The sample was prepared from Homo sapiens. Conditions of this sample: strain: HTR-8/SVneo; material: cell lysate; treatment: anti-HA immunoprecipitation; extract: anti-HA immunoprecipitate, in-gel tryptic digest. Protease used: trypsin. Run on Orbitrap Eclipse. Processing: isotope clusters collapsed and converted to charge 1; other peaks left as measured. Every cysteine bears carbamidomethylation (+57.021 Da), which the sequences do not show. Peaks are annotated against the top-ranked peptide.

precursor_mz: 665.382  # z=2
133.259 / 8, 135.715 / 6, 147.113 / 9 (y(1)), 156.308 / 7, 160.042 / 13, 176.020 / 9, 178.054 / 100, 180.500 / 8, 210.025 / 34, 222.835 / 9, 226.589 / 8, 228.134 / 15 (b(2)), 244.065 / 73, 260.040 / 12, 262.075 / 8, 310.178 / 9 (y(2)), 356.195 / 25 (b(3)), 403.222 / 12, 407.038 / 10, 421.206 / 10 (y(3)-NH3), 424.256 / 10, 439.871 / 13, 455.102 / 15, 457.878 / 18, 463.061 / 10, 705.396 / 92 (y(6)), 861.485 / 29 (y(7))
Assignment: LNQIRPGLQYK
ID confidence: confident
Other contenders: none close
Modifications: none; Bond coverage: 6 of 10; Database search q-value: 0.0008; Observed mass: 1328.749 Da